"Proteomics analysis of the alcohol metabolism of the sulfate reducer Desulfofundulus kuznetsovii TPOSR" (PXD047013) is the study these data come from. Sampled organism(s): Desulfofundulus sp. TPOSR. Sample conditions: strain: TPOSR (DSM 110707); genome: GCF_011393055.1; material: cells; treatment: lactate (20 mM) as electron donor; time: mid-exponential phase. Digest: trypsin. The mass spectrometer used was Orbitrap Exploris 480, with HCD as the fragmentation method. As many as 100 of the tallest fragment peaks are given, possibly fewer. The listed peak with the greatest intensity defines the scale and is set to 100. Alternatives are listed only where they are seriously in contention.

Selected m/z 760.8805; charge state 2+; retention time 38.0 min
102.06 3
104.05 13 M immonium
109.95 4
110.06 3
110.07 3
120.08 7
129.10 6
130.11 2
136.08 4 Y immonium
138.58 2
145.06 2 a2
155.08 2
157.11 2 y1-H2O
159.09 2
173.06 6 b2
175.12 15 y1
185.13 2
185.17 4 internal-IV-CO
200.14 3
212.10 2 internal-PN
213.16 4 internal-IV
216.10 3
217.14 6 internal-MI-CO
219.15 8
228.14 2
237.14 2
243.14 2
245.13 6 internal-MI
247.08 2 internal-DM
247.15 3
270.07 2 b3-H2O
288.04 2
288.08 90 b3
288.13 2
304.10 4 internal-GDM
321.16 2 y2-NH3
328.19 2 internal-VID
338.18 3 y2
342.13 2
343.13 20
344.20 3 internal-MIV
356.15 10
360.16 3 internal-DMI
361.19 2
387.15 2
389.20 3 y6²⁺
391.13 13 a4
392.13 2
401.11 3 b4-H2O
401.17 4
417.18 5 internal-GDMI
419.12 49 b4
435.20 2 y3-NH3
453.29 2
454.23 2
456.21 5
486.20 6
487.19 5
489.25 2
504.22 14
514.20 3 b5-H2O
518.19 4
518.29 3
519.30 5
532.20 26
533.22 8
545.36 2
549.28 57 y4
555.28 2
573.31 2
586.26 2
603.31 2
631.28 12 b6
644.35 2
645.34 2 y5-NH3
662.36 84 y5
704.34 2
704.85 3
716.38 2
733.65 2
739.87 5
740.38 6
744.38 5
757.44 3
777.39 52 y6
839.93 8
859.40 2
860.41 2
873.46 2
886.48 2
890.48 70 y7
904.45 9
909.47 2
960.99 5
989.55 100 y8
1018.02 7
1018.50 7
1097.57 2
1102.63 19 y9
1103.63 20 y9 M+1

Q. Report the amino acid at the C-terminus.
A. Arginine, R.

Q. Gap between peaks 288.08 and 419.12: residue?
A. A difference of 131.04 is observed; it matches methionine (M), residue mass 131.04.

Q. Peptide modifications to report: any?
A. Nope.

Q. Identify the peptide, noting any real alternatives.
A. DGDMIVIDIPNYR, probability 99%

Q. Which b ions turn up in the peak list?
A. b2, b3, b4 and b6.

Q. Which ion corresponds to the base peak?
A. m/z: 989.55 | Ion: y8 | Description: the last 8 residues (VIDIPNYR), charge 1+

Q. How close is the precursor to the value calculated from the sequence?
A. Theoretical m/z 760.8743; mass error +8.1 ppm.